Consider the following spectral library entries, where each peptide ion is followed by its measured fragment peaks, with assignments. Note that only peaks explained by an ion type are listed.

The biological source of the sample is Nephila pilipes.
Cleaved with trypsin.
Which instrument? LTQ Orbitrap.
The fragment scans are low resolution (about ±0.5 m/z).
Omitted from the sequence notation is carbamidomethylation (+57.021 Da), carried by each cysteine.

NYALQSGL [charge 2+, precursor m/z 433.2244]
132.12	42	y1+
189.09	72	y2+
250.11	29	a2+
276.23	400	y3+
278.01	92	b2+
320.92	109	a3+
349.16	130	b3+
404.27	377	y4+
405.40	11	y4+ iso1
424.25	999	p-H2O++
445.03	22	b4-NH3+
462.01	406	b4+
517.30	46	y5+
573.27	24	b5-NH3+
590.28	665	b5+
677.17	163	b6+
716.20	50	b7-H2O+
717.17	73	b7-NH3+
734.20	361	b7+
735.13	13	b7+ iso1
Chance of being right: 0.99

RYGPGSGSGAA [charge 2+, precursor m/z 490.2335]
320.16	41	b2+
344.21	21	y5-H2O+
362.23	54	y5+
445.68	999	b10++
449.30	37	y6+
481.43	414	p-H2O++
531.17	23	b5+
603.20	40	y8+
618.31	103	b6+
660.17	88	y9+
762.35	39	b8+
819.27	115	b9+
890.26	60	b10+
Chance of being right: 0.99

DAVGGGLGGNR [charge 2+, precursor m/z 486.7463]
159.07	39	a2+
187.03	117	b2+
286.06	142	b3+
289.30	23	y2+
343.04	41	b4+
346.33	45	y3+
382.16	37	b5-H2O+
393.67	203	y9++
400.23	44	b5+
403.29	401	y4+
570.22	198	b7+
573.43	79	y6+
609.24	36	b8-H2O+
627.28	52	b8+
630.46	198	y7+
687.40	999	y8+
786.51	45	y9+
Chance of being right: 0.99

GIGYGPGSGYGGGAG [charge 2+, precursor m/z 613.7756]
243.16	71	y4-H2O+
261.20	54	y4+
318.16	65	y5+
363.19	126	a4+
391.11	277	b4+
420.24	92	a5+
448.11	127	b5+
481.20	72	y6+
538.20	304	y7+
602.21	83	b7+
604.70	597	p-H2O++
625.20	50	y8+
671.36	135	b8-H2O+
689.31	288	b8+
761.29	86	y10-H2O+
779.39	228	y10+
818.47	66	y11-H2O+
836.35	999	y11+
909.28	396	b10+
966.43	31	b11+
999.42	176	y12+
1080.23	187	b13+
Chance of being right: 0.99